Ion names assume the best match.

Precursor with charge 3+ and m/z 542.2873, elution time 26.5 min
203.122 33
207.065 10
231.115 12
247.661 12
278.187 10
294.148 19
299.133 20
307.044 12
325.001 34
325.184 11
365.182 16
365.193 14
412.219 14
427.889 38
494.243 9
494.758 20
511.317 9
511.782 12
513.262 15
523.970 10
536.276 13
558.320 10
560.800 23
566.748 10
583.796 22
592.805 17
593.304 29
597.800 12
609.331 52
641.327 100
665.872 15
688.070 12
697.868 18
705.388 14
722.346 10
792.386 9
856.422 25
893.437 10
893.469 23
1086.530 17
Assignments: y2 = 294.148 | y3 = 365.182 | y7 = 856.422 | y11^2 = 592.805 | y12^2 = 641.327 | y12^3 = 427.889 | y13^2 = 697.868 | b2 = 231.115 | y5-CH4SO = 558.320 | y6-CH4SO = 705.388 | y8-CH4SO = 893.469 | y11-CH4SO^2 = 560.800 | y11-H2O^2 = 583.796 | y12-CH4SO^2 = 609.331 | y13-CH4SO^2 = 665.872 | a2 = 203.122 | precursor-H2O^3 = 536.276 | internal PVGA = 325.184 | internal PVGATS = 513.262
Possible sequences:
- MVLPVGATSFKEAM[Oxidation]K (high)
Mods: oxidation on M14
Monoisotopic mass: 1623.8364 Da
Backbone bonds with an ion: 6 of 14
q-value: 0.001
Organism: Cicer arietinum
Precursor neutral mass: 1623.840 Da
Termini: one end was not made by the enzyme
Order not shown by the fragments: M1-V2, V5-T8, S9-E12, M14-K15

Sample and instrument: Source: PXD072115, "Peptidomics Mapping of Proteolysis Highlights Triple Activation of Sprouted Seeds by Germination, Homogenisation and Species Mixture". Mass spectrometer used: timsTOF Pro.